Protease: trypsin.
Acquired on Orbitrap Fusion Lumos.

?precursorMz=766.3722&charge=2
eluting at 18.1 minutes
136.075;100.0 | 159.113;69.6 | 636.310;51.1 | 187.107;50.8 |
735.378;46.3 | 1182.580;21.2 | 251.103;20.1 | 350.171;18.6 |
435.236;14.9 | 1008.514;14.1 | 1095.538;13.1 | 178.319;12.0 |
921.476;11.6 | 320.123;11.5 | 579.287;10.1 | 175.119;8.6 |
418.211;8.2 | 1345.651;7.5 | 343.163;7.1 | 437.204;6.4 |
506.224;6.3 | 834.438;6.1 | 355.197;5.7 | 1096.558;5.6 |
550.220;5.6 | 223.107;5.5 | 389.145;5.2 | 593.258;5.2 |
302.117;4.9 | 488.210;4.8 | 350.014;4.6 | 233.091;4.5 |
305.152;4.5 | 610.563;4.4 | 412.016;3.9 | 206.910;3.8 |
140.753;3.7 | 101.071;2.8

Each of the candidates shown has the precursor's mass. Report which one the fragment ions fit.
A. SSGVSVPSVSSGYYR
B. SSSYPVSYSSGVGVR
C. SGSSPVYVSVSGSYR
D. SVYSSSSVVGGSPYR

Answer: D

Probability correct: 99%
Annotated peaks:
m/z 136.075: Imm-Y
m/z 159.113: a2
m/z 636.310: y6
m/z 187.107: b2
m/z 735.378: y7
m/z 1182.580: y12
m/z 251.103: int. YS
m/z 350.171: b3
m/z 435.236: y3
m/z 1008.514: y10
m/z 1095.538: y11
m/z 921.476: y9
m/z 579.287: y5
m/z 175.119: y1
m/z 418.211: y3-NH3
m/z 1345.651: y13
m/z 437.204: b4
m/z 506.224: b5-H2O
m/z 834.438: y8
m/z 223.107: int. YS-CO
m/z 593.258: b6-H2O
m/z 233.091: int. YS-H2O